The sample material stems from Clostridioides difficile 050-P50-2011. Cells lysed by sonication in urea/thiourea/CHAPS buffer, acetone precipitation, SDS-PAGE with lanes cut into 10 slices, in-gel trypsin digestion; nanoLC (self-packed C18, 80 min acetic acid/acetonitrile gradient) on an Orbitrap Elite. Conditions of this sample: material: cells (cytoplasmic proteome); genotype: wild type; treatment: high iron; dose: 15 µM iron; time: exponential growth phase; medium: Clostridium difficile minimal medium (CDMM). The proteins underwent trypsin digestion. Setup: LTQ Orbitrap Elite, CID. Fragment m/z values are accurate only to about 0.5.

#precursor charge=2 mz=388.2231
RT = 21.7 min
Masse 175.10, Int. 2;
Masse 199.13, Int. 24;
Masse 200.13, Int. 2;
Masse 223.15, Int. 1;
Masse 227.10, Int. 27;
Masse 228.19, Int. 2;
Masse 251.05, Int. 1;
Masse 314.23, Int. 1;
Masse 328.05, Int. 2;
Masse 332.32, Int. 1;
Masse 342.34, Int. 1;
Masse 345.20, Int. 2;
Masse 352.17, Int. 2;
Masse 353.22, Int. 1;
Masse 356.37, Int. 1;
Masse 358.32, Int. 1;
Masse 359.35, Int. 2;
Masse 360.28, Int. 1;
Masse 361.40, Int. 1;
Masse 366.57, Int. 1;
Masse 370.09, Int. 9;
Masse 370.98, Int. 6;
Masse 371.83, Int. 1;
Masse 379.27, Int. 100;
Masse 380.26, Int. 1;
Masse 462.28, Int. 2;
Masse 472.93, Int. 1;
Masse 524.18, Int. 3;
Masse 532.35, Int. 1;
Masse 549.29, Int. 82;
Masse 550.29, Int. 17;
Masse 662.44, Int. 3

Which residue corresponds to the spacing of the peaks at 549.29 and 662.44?
Observed difference: 113.15. Matching residue: leucine or isoleucine (L/I). Residue mass: 113.08.

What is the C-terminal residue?
Lysine, i.e. K.

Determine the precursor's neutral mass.
(m/z − 1.00728) × 2 = 774.432 Da.

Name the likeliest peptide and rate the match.
LLSAM[Oxidation]PK, probability 95%

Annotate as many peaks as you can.
a2 = 199.13, b2 = 227.10, parent-H2O²⁺ = 379.27, y4 = 462.28, y5 = 549.29, y5 isotope = 550.29, y6 = 662.44

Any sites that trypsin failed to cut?
Zero.

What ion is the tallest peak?
The signal at m/z 379.27 is annotated parent-H2O²⁺: the whole peptide after loss of water.